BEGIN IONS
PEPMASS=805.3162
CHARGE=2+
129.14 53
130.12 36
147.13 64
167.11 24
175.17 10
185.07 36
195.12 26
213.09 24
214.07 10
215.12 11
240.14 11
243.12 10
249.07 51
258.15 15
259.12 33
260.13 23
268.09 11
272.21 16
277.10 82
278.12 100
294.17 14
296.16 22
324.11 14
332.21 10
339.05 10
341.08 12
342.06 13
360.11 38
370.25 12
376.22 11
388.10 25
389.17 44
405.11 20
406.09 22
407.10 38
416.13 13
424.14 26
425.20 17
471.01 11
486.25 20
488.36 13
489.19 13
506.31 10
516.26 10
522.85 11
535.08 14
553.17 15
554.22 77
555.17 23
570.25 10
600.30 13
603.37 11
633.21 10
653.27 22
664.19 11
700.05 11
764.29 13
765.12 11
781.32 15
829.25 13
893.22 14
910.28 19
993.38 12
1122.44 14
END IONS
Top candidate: M(+15.99)EM(+15.99)EM(+15.99)EQVFEMK, 0.99
Modified residues: oxidation on M1, oxidation on M3 and oxidation on M5
Chemical formula: C65H104N14O25S4
Explained intensity: 52%
Backbone bonds with an ion: 10 of 11
Measured neutral mass: 1608.618 Da
Ion assignments: 129.14 -> y1-H2O+; 147.13 -> y1+; 249.07 -> a2+; 259.12 -> b2-H2O+; 277.10 -> b2+; 278.12 -> y2+; 389.17 -> y3-H2O+; 406.09 -> b3-H2O+; 407.10 -> y3+; 424.14 -> b3+; 535.08 -> b4-H2O+; 553.17 -> b4+; 554.22 -> y4+; 555.17 -> y4+ iso1; 653.27 -> y5+; 700.05 -> b5+; 764.29 -> y6-NH3+; 781.32 -> y6+; 829.25 -> b6+; 910.28 -> y7+

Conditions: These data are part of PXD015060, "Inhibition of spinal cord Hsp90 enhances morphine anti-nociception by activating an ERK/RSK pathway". Sample: Mus musculus. Recorded for this sample: material: spinal cord lysate; extract: SDS-PAGE gel slice, in-gel trypsin digest. Tandem mass spectra were obtained on Orbitrap Fusion Lumos. Low-resolution MS/MS; allow 0.5 m/z on fragment masses.